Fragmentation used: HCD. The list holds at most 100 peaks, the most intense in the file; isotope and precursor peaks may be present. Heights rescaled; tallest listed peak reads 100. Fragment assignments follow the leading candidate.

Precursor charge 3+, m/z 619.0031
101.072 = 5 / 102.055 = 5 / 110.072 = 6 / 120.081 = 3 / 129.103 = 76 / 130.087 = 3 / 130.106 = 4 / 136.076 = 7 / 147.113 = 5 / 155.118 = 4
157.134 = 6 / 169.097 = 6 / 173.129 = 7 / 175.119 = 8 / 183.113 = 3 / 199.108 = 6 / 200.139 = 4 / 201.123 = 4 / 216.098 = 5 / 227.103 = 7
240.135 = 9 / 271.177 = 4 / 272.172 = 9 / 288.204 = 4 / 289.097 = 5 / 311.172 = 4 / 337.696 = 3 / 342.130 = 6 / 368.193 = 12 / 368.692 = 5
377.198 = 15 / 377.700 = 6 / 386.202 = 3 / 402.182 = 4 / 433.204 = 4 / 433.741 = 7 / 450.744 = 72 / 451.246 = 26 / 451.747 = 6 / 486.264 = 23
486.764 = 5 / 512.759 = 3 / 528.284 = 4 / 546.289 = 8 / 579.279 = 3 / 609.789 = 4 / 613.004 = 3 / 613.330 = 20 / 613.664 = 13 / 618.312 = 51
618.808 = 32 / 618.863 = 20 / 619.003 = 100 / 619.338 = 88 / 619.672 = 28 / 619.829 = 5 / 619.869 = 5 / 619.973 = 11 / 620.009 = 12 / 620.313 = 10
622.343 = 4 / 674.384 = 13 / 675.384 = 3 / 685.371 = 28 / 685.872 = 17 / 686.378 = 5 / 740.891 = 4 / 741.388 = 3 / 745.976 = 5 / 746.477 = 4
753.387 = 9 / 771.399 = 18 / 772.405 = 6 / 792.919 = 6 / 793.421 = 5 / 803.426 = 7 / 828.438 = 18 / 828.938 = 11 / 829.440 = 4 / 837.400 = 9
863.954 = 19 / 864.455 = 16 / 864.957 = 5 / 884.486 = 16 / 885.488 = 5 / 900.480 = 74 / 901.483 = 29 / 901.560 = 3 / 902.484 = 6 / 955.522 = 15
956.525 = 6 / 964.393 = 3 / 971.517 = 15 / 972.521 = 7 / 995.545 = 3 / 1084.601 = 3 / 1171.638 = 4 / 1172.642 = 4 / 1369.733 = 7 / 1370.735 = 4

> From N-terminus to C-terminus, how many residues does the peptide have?
The peptide is 17 residues long.

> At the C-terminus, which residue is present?
Glutamate, E.

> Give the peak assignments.
433.204 is y3, 546.289 is y4, 674.384 is y5, 337.696 is y5 2+, 803.426 is y6, 900.480 is y7, 450.744 is y7 2+, 971.517 is y8, 1084.601 is y9, 1171.638 is y10, 1369.733 is y12, 685.371 is y12 2+, 792.919 is y14 2+, 828.438 is y15 2+, 863.954 is y16 2+, 200.139 is b2, 271.177 is b3, 486.264 is b5, 771.399 is b8, 386.202 is b8 2+, 884.486 is b9, 955.522 is b10, 528.284 is y4-H2O, 740.891 is y13-NH3 2+, 183.113 is b2-NH3, 753.387 is b8-H2O, 377.198 is b8-H2O 2+, 433.741 is b9-H2O 2+, 613.004 is precursor-H2O 3+, 613.330 is precursor-NH3 3+, 619.003 is precursor 3+, 169.097 is AP internal, 173.129 is SL-CO internal, 199.108 is PT internal, 201.123 is SL internal, 216.098 is SQ internal, 227.103 is PE internal, 101.072 is imm Q, 102.055 is imm E, 377.700 is b8-H2O 2+ 13C, 451.246 is y7 2+ 13C, 451.747 is y7 2+ 13C2, 613.664 is precursor-NH3 3+ 13C, 619.338 is precursor 3+ 13C, 619.672 is precursor 3+ 13C2, 675.384 is y5 13C, 685.872 is y12 2+ 13C, 686.378 is y12 2+ 13C2, 741.388 is y13-NH3 2+ 13C, 772.405 is b8 13C, 793.421 is y14 2+ 13C, 828.938 is y15 2+ 13C, 829.440 is y15 2+ 13C2, 864.455 is y16 2+ 13C, 864.957 is y16 2+ 13C2, 885.488 is b9 13C, 901.483 is y7 13C, 902.484 is y7 13C2, 956.525 is b10 13C, 972.521 is y8 13C, 1172.642 is y10 13C, 1370.735 is y12 13C

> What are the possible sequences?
{"KAASQPTSLAPEKLREE": "99%"}

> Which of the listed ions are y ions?
y3, y4, y5, y6, y7, y8, y9, y10, y12, y14, y15 and y16.